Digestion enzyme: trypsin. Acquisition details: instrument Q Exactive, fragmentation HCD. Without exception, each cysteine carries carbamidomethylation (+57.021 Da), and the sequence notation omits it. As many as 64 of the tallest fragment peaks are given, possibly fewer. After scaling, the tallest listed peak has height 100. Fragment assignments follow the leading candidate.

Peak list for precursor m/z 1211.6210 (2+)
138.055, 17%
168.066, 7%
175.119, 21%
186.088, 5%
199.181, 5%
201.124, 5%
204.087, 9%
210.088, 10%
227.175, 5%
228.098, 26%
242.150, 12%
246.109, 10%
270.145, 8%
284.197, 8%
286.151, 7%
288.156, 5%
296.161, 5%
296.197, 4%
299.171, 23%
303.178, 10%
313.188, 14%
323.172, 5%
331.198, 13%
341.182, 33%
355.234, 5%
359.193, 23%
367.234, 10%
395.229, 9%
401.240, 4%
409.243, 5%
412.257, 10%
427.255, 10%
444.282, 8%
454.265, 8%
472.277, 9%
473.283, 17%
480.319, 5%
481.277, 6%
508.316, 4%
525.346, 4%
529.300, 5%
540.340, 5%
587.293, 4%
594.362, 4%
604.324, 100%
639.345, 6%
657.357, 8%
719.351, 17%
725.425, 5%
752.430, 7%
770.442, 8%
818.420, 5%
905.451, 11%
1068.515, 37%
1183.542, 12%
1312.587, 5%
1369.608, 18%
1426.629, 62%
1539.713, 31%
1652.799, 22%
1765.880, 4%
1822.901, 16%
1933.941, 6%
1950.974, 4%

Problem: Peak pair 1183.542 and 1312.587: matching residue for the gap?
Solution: For a gap of 129.045, the match is glutamate (E), with residue mass 129.043.

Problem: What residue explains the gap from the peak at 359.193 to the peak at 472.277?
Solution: Measured gap 113.084 versus residue mass 113.084: a match to leucine or isoleucine (L/I).

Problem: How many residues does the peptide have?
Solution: 23 amino acid residues.

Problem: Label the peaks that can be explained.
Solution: 175.12 [y1]; 186.09 [QG internal]; 199.18 [LI-CO internal]; 201.12 [SL internal]; 227.18 [LI internal]; 228.10 [b3-H2O]; 242.15 [IQ internal]; 246.11 [b3]; 270.15 [SSL-H2O internal]; 284.20 [GLL internal]; 286.15 [y2-NH3]; 288.16 [SSL internal]; 299.17 [IQG internal]; 303.18 [y2]; 331.20 [a4]; 341.18 [b4-H2O]; 355.23 [LIQ internal]; 359.19 [b4]; 401.24 [SSLI internal]; 412.26 [LIQG internal]; 444.28 [a5]; 454.27 [b5-H2O]; 472.28 [b5]; 473.28 [y4]; 587.29 [y5-NH3]; 604.32 [y5]; 639.35 [b7-H2O]; 657.36 [b7]; 719.35 [y6]; 752.43 [b8-H2O]; 770.44 [b8]; 818.42 [y7]; 905.45 [y8]; 1068.52 [y9]; 1183.54 [y10]; 1312.59 [y11]; 1369.61 [y12]; 1426.63 [y13]; 1539.71 [y14]; 1652.80 [y15]; 1765.88 [y16]; 1822.90 [y17]; 1933.94 [y18-NH3]; 1950.97 [y18]

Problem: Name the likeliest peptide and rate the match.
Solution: ASSLIQGLLLGGEDYSVDMGIQR
Probability correct: 99%

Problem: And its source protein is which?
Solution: Citrate lyase, beta subunit (citE, Q73M77), residues 141 to 163.